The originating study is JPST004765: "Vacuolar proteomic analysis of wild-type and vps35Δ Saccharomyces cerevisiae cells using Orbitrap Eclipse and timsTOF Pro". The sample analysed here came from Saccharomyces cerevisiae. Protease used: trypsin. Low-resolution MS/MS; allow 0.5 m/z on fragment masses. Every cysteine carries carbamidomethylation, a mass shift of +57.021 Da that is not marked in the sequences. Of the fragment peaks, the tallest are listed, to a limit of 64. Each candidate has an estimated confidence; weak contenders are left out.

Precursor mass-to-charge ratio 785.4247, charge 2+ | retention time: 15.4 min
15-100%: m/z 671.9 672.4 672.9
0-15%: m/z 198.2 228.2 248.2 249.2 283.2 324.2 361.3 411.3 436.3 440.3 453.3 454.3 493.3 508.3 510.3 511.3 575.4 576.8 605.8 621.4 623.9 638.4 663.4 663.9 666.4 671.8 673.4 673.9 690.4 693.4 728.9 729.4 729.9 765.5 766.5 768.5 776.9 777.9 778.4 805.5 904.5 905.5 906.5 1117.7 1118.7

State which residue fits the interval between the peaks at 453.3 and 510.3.
Observed difference: 57.0. Matching residue: glycine (G). Residue mass: 57.0.

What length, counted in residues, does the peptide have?
Number of residues: 15.

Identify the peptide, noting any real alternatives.
LNPQGGVVDDTIITK (0.99)

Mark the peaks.
248.2: y2 +TK
361.3: y3 +I
575.4: y5 +TI
690.4: y6 +D
805.5: y7 +D
904.5: y8 +V
671.9: y13++
728.9: y14++ +N
453.3: b4
510.3: b5 +G
666.4: b7 +GV
493.3: b5-NH3
638.4: a7
511.3: b5 M+1
905.5: y8 M+1

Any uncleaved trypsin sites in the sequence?
None present.